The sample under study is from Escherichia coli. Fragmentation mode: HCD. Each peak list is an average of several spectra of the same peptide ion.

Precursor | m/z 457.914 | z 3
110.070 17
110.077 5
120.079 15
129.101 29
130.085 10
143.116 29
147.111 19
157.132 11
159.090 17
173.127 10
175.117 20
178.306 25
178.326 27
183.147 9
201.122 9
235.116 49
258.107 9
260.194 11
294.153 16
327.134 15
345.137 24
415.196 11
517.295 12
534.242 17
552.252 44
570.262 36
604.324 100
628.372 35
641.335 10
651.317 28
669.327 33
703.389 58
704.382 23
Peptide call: HPSFTVVSEQIK (confidence 0.99)
PTMs: none | Monoisotopic mass: 1370.7194 Da | Explained intensity: 72% | Bond coverage: 7 of 11
Ions assigned:
* 604.324 = y5
* 703.389 = y6
* 235.116 = b2
* 552.252 = b5-18
* 570.262 = b5
* 669.327 = b6
* 129.101 = y1-18
* 651.317 = b6-18
* 345.137 = int(SEQ)
* 704.382 = y6 M+1
* 147.111 = y1
* 110.070 = immonium H
* 294.153 = a3
* 120.079 = immonium F
* 517.295 = y4
* 260.194 = y2
* 130.085 = y1-17
* 173.127 = int(TV-28)
* 641.335 = a6
* 201.122 = int(TV)
* 258.107 = int(EQ)